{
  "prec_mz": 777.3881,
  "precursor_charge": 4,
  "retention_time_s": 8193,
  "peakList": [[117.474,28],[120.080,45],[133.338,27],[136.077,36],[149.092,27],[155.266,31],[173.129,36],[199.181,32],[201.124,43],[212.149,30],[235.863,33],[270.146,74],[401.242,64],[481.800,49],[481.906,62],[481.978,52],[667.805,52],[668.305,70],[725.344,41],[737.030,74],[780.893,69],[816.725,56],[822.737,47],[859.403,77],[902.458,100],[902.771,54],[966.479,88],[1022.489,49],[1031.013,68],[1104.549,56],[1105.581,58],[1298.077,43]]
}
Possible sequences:
- ISSLLEEQFQQGK[Carboxymethyl]LLAC[Carboxymethyl]IASRPGQC[Carboxymethyl]GR | 0.40
- something unlisted | 0.60
Neutral mass: 3105.523 Da
Marked peaks: 667.805 -> y12²⁺, 780.893 -> y14²⁺ +LL, 902.458 -> y16²⁺ +GK[Carboxymethyl], 966.479 -> y17²⁺ +Q, 902.771 -> y23³⁺, 201.124 -> b2 +IS, 401.242 -> b4 +SL, 270.146 -> b3-H2O, 173.129 -> a2, 120.080 -> Imm-F, 668.305 -> y12²⁺ iso1

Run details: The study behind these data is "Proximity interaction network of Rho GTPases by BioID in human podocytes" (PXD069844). The sample was prepared from Homo sapiens. Sample details: material: immortalized podocytes, streptavidin pulldown; treatment: BioID bait Rac1; genotype: wild type. Protease used: trypsin. Instrument = Orbitrap Fusion.